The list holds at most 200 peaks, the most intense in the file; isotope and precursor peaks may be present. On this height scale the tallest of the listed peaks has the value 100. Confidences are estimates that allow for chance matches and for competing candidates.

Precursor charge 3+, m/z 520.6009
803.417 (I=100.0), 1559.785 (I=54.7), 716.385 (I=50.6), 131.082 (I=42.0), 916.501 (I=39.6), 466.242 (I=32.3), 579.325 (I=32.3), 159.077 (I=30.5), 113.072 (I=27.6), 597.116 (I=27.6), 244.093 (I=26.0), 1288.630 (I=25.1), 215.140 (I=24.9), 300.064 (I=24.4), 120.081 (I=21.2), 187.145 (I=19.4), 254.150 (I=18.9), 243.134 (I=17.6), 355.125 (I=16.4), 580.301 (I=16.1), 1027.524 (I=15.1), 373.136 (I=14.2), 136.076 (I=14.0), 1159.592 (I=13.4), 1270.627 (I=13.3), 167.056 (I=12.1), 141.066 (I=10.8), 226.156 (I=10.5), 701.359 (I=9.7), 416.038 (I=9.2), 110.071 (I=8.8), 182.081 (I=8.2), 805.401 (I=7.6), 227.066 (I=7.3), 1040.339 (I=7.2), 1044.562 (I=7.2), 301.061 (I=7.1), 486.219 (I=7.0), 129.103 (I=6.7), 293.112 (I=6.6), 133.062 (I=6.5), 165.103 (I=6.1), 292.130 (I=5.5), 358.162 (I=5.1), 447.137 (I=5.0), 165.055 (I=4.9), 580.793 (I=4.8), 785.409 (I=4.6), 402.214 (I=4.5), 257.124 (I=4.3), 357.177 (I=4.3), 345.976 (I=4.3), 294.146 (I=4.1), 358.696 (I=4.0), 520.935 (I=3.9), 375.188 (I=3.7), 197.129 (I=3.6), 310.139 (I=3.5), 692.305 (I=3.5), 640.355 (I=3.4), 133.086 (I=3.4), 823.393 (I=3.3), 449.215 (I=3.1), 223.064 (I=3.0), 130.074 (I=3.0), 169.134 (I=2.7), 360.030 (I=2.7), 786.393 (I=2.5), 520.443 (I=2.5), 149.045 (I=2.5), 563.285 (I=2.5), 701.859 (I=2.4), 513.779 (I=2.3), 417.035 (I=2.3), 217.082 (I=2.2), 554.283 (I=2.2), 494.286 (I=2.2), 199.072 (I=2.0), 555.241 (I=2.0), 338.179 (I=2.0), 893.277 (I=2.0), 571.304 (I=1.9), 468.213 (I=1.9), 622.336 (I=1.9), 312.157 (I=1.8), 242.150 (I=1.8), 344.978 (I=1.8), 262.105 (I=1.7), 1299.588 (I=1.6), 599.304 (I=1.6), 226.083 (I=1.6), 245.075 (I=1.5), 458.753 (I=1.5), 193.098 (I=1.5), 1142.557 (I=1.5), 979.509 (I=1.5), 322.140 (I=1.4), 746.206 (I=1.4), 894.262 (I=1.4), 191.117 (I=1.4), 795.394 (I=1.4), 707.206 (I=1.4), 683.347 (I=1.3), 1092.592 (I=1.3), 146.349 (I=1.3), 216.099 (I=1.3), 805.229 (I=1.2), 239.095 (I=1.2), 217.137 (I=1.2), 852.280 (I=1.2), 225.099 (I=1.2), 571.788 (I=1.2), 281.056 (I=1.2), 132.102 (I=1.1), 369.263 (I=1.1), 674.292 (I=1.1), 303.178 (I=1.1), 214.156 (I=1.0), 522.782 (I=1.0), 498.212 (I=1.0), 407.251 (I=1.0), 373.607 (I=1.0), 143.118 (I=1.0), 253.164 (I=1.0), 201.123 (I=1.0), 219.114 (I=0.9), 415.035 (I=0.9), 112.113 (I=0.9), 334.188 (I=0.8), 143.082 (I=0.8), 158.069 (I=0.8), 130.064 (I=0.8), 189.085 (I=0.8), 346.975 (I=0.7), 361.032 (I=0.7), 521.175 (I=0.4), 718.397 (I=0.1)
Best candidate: GTLEDQLSHLRQY
Confidence in the match: very high, 99%
Mods: none; Error: +4.4 ppm; Cleavages seen: 11 of 12; Observed mass: 1558.781 Da; Order not fixed by the main ion series: G1-T2
Ions assigned: 110.071 immonium H, 131.082 a2, 136.076 immonium Y, 141.066 b2-H2O, 159.077 b2, 182.081 y1, 187.145 TL-CO internal, 197.129 TL-H2O internal, 201.123 LS internal, 214.156 QL-CO internal, 215.140 TL internal, 216.099 DQ-CO internal, 217.082 ED-CO internal, 225.099 SH internal, 227.066 ED-H2O internal, 242.150 QL internal, 243.134 LE internal, 244.093 DQ internal, 245.075 ED internal, 254.150 b3-H2O, 292.130 y2-H2O, 293.112 y2-NH3, 310.139 y2, 355.125 EDQ-H2O internal, 357.177 DQL internal, 358.162 LED internal, 358.696 y5++, 373.136 EDQ internal, 402.214 y6++, 407.251 HLR internal, 449.215 y3-NH3, 458.753 y7++, 466.242 y3, 486.219 LEDQ internal, 494.286 SHLR internal, 513.779 y8-H2O++, 522.782 y8++, 571.788 y9-NH3++, 579.325 y4, 580.301 y9++, 701.359 y11++, 701.859 y11++ iso1, 716.385 y5, 785.409 y6-H2O, 786.393 y6-NH3, 803.417 y6, 916.501 y7, 1027.524 y8-NH3, 1044.562 y8, 1142.557 y9-NH3, 1159.592 y9, 1270.627 y10-H2O, 1288.630 y10, 1559.785 precursor

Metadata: Biological source: Homo sapiens. Conditions of this sample: extract: MHC class I immunoprecipitated peptides. These peptides were analyzed without prior protease digestion. Instrument | orbitrap.